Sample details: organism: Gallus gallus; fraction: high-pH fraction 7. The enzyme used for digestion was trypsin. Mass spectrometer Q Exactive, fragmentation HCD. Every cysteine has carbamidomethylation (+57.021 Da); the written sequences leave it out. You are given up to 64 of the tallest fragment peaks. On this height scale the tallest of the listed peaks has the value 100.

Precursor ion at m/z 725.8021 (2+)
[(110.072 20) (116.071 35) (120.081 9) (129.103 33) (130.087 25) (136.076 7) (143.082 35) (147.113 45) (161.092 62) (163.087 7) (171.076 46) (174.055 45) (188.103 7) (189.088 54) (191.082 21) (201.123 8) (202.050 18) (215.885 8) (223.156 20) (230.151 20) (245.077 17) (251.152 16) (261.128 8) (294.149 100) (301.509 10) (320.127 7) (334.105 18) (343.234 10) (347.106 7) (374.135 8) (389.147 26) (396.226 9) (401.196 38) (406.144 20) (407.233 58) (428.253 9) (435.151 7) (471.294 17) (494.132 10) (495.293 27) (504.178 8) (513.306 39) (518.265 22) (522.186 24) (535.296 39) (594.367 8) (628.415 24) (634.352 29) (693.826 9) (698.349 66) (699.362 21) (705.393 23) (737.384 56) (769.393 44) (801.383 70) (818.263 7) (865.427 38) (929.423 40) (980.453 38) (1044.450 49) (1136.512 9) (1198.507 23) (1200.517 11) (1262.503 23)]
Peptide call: STW[Dioxidation]DCAYQIM[Oxidation]K
Certainty: high, 90%
Mods: dioxidation on W3 and oxidation on M10
Elemental formula: C61H91N15O22S2
Precursor mass error: -0.6 ppm
Explained intensity: 59%
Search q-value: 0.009
Protein: Citrate transport protein (SLC25A1, A0A8V0ZCP8)
Protein positions: 257-267
Residues whose order the peaks leave open: S1-T2
Peak annotations:
129.10,y1-18
130.09,y1-17
136.08,Imm-Y
147.11,y1
161.09,a2
171.08,b2-18
189.09,b2
230.15,y2-64
261.13,internal-IM[Oxidation]
294.15,y2
320.13,internal-TW[Dioxidation]
334.11,internal-W[Dioxidation]D
343.23,y3-64
347.11,internal-DCA
389.15,b3-18
407.23,y3
435.15,internal-TW[Dioxidation]D
471.29,y4-64
494.13,internal-W[Dioxidation]DC
504.18,b4-18
518.27,y4-17
522.19,b4
535.30,y4
634.35,y5-64
698.35,y5
705.39,y6-64
769.39,y6
865.43,y7-64
929.42,y7
980.45,y8-64
1044.45,y8